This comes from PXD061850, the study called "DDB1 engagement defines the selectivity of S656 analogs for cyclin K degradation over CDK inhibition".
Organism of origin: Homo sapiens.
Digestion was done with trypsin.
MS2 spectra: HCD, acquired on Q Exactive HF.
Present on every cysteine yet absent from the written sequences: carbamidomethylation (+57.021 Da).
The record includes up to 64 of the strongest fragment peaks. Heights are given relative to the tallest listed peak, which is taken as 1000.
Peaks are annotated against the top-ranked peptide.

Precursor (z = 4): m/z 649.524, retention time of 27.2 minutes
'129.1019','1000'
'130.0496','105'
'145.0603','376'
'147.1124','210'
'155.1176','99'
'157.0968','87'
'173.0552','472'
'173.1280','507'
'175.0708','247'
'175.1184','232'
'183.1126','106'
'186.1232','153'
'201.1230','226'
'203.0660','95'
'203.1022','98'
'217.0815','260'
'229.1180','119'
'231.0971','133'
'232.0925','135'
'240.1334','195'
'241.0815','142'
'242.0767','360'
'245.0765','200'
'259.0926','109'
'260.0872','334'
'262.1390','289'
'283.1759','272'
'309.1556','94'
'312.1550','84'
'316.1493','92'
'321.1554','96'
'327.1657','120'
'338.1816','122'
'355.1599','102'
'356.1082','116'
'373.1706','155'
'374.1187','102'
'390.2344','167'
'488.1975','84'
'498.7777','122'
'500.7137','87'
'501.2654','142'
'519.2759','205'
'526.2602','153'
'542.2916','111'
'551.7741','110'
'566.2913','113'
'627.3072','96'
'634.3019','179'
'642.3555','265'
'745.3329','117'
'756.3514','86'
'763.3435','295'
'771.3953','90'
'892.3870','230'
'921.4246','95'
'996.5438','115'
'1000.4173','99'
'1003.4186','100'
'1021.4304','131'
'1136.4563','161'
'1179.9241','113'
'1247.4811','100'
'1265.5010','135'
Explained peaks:
129.1019: y_1-H2O+
145.0603: a_2+
147.1124: y_1+
173.0552: b_2+
232.0925: a_3+
242.0767: b_3-H2O+
260.0872: b_3+
262.1390: y_2+
283.1759: int PGK
316.1493: int SLD
355.1599: b_4-H2O+
356.1082: int EED-H2O
373.1706: b_4+
374.1187: int EED
390.2344: y_3+
488.1975: b_5+
501.2654: y_4-H2O+
519.2759: y_4+
526.2602: int PGKQD
627.3072: int PGKQDT
634.3019: y_5+
745.3329: y_6-H2O+
763.3435: y_6+
892.3870: y_7+
1003.4186: y_8-H2O+
1021.4304: y_8+
1136.4563: y_9+
1247.4811: y_10-H2O+
1265.5010: y_10+
Proposed sequence: N[Deamidated]GSLDSPGKQDTEEDEEEDEKDK (very high)
PTMs: deamidation on N1
Formula: C102H159N27O52
Cleavages seen: 14 of 22
Protein match: Nuclear migration protein nudC (NUDC, Q9Y266)
Location: 134-156
Precursor neutral mass: 2594.067 Da
Residues the ladder does not order: N1-G2, S6-E13